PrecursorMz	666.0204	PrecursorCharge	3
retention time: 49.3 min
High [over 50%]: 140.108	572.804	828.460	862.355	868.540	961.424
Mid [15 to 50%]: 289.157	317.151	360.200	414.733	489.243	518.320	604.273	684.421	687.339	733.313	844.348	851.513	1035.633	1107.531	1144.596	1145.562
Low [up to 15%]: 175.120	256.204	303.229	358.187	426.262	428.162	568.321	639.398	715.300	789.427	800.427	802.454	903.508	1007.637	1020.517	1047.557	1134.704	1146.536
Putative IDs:
1) NSRPLVK[Propionyl]K[Propionyl]VEEDEAGGR, fairly high
Precursor error: +0.4 ppm
Matched intensity: 40%
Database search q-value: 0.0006
Protein: Ubiquitin recognition factor in ER-associated degradation protein 1 (UFD1, Q92890)
Residues: 273-289
Annotated peaks: 175.120 y1, 358.187 b3, 360.200 y4, 426.262 b7²⁺, 489.243 y5, 518.320 b8²⁺, 568.321 b5, 604.273 y6, 715.300 y7-H2O, 733.313 y7, 844.348 y8-H2O, 851.513 b7, 862.355 y8, 961.424 y9, 1007.637 a8, 1035.633 b8, 1134.704 b9

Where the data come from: Sample organism: Homo sapiens. Sample conditions: strain: U2OS; material: cells (histone gel bands from total extract). Protein cleavage by trypsin. Acquisition details: instrument Q Exactive HF, fragmentation HCD.